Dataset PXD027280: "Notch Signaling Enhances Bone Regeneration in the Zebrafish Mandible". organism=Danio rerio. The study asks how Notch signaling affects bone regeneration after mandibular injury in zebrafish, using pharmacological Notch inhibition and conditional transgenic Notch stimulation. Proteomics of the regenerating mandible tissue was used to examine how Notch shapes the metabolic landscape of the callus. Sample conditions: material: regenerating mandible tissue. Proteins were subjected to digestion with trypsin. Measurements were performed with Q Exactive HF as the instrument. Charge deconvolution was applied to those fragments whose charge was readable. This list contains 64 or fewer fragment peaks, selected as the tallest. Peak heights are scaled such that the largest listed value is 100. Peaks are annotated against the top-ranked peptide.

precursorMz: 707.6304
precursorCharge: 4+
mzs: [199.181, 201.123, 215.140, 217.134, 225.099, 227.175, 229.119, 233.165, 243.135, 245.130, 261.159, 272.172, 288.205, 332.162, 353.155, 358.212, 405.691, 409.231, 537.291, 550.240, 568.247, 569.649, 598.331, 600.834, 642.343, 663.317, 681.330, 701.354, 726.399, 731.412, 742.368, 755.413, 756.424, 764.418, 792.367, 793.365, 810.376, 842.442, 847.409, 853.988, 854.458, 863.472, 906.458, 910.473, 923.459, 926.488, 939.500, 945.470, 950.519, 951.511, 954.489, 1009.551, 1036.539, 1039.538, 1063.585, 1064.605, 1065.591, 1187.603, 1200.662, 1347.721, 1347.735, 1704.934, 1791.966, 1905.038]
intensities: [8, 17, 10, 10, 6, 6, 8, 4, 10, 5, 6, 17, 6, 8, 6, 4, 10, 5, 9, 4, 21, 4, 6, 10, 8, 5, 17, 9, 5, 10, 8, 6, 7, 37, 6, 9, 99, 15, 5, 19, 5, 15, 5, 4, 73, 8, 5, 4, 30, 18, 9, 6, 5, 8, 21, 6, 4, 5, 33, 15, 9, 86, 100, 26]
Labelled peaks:
- y2, 272.172
- y3, 409.231
- y4, 537.291
- y7, 764.418
- y8, 863.472
- y9, 950.519
- y10, 1063.585
- y11, 1200.662
- y11++, 600.834
- y12, 1347.721
- y15, 1704.934
- y16, 1791.966
- y17, 1905.038
- b2, 225.099
- b3, 353.155
- b5, 568.247
- b6, 681.330
- b7, 810.376
- b7++, 405.691
- b8, 923.459
- b9, 1036.539
- b16++, 939.500
- y19-NH3++, 1065.591
- b5-H2O, 550.240
- b6-H2O, 663.317
- b6-H2O++, 332.162
- b7-H2O, 792.367
- int IL-CO, 199.181
- int LS, 201.123
- int TI, 215.140
- int PF-CO, 217.134
- int IL, 227.175
- int FL-CO, 233.165
- int IE, 243.135
- int PF, 245.130
- int FL, 261.159
- int PFL, 358.212
- int PFLFH, 642.343
ID: SHQNTIEILSPFLFHLSVGGIQHPR
ID confidence: 99%
Modified residues: none; Monoisotopic mass: 2826.4929 Da; Share of listed intensity explained: 79%; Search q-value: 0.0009; Species: Danio rerio; Measured neutral mass: 2826.492 Da